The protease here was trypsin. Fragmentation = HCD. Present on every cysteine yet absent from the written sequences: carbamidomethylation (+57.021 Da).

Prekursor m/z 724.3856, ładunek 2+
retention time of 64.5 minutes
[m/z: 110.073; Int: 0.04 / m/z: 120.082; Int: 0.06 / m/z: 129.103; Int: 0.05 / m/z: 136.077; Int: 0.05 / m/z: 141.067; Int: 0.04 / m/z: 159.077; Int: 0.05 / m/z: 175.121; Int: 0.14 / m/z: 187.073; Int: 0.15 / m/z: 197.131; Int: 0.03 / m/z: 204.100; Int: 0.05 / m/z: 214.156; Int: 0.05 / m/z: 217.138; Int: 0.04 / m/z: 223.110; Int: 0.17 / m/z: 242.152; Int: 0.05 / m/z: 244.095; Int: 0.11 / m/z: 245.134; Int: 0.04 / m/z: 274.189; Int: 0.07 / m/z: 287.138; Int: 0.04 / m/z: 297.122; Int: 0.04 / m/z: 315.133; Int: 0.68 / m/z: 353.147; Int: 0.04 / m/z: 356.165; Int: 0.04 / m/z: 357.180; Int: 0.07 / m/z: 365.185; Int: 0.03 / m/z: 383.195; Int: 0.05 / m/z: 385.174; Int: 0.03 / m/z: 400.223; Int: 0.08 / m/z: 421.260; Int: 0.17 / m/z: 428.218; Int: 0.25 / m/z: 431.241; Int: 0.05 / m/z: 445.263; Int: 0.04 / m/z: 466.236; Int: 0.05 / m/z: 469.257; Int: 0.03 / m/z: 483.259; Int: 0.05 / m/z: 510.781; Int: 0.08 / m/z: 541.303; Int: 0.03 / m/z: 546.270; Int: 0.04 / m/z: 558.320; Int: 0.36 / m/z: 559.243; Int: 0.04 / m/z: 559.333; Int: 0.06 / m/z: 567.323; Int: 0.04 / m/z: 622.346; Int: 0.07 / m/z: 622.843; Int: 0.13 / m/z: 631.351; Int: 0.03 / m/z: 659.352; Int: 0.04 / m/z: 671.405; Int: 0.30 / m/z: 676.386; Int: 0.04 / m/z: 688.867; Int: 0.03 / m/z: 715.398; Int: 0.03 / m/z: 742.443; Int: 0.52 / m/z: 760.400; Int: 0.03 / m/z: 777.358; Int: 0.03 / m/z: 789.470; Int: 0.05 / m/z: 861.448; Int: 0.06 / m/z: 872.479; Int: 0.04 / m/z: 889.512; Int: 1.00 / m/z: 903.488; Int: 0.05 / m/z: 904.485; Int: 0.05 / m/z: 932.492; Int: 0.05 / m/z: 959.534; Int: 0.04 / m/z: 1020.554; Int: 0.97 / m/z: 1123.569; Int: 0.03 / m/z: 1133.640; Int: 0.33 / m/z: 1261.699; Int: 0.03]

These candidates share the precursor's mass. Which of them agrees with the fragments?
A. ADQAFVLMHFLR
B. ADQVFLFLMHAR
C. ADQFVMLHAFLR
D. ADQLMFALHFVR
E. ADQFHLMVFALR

(D)
Per candidate, the matched b and y ions number 8 for A, 8 for B, 8 for C, 18 for D and 8 for E.

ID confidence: 99%
Fragment ions: imm. H = 110.073; imm. F = 120.082; a2 = 159.077; y1 = 175.121; b2 = 187.073; QL-CO internal = 214.156; LM-CO internal = 217.138; QL internal = 242.152; DQ internal = 244.095; LM internal = 245.134; y2 = 274.189; a3 = 287.138; b3-H2O = 297.122; b3 = 315.133; DQL internal = 357.180; a4 = 400.223; y3 = 421.260; b4 = 428.218; y7++ = 445.263; FALH internal = 469.257; y8++ = 510.781; y4 = 558.320; y9++ = 567.323; y10-NH3++ = 622.843; y10++ = 631.351; y5 = 671.405; y11++ = 688.867; y6 = 742.443; y7-NH3 = 872.479; y7 = 889.512; y8 = 1020.554; y9 = 1133.640; y10 = 1261.699